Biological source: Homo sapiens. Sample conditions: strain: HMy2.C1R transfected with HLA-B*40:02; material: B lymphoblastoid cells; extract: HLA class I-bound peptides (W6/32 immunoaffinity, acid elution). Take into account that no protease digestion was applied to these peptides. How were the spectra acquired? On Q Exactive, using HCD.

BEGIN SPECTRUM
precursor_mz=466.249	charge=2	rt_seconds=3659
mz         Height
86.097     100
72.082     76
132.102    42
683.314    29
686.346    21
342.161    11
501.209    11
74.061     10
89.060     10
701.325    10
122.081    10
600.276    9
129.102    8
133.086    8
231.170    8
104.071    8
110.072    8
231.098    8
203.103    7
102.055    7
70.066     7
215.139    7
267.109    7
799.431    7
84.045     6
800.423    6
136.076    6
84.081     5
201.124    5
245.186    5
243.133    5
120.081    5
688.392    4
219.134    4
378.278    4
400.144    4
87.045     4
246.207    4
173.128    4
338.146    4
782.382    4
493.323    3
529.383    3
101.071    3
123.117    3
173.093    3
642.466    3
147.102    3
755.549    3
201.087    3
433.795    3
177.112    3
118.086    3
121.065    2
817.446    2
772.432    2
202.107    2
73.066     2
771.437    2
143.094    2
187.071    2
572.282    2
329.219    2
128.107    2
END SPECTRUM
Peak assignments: 72.082 [V immonium]; 74.061 [T immonium]; 84.045 [E-H2O immonium]; 86.097 [L/I immonium]; 102.055 [E immonium]; 110.072 [H immonium]; 132.102 [y1]; 136.076 [Y immonium]; 173.093 [int(EA-CO)]; 173.128 [int(VT-CO)]; 201.087 [int(EA)]; 201.124 [int(VT)]; 231.170 [y2]; 267.109 [b2]; 338.146 [b3]; 342.161 [b6-H2O^2]; 501.209 [b4]; 572.282 [a5]; 600.276 [b5]; 683.314 [b6-H2O]; 701.325 [b6]; 782.382 [b7-H2O]
Proposed sequence: HEAYVTVL
Match confidence: almost certain
Intensity explained: 64%
Cleavages seen: 6 of 7
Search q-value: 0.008
From protein: Interferon alpha/beta receptor 2 (IFNAR2, P48551)
Location: 103-110
Organism: Homo sapiens
Residues the ladder does not order: H1-E2